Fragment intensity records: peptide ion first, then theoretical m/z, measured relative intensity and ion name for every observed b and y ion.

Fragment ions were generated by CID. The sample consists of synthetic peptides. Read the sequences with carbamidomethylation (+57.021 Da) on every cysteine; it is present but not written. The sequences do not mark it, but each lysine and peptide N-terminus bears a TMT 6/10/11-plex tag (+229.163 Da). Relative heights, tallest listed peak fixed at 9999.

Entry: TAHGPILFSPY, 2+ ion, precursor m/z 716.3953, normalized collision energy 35
279.134;7172 y2
331.218;217 b1
347.198;652 b5^2
366.166;2610 y3
402.255;652 b2
403.740;6738 b6^2
460.282;9999 b7^2
513.234;217 y4
533.816;4348 b8^2
539.314;3696 b3
577.332;9999 b9^2
596.335;1957 b4
626.318;1957 y5
693.388;435 b5
806.472;3261 b6
836.455;435 y7
893.477;1087 y8
919.556;4782 b7
1030.536;217 y9
1066.625;6088 b8
1153.657;5434 b9

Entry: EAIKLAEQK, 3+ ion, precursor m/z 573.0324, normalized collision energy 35
359.213;1875 b1
376.276;3332 y1
430.250;1875 b2
450.800;5624 b4^2
504.334;4582 y2
507.342;6039 b5^2
543.334;9999 b3
587.882;2917 y6^2
607.381;7499 b7^2
633.377;3332 y3
644.424;2084 y7^2
671.411;2291 b8^2
679.942;9584 y8^2
704.414;4167 y4
817.498;2084 y5
900.592;208 b4
1013.676;208 b5
1084.713;208 b6
1213.756;208 b7

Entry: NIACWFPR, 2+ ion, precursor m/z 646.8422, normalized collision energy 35
272.172;1999 y2
344.213;6801 b1
383.179;300 y5^2
418.697;300 y6^2
419.240;1800 y3
457.297;4299 b2
475.239;100 y7^2
528.334;3999 b3
605.319;2099 y4
688.365;6298 b4
765.350;2199 y5
836.387;8700 y6
874.444;6899 b5
949.471;5000 y7
1021.513;9999 b6
1118.565;1000 b7

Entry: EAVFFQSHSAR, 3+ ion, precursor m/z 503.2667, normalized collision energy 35
175.119;500 y1
235.627;600 y4^2
246.156;300 y2
279.143;800 y5^2
333.188;2400 y3
343.172;600 y6^2
359.213;200 b1
416.707;1999 y7^2
430.250;900 b2
470.247;3401 y4
490.241;1500 y8^2
529.318;4499 b3
539.775;500 y9^2
557.279;6601 y5
575.294;1200 y10^2
588.306;1300 b8^2
631.822;600 b9^2
667.341;1000 b10^2
676.387;9999 b4
685.338;2700 y6
823.455;2099 b5
832.406;800 y7
951.514;700 b6
979.474;100 y8
1038.546;500 b7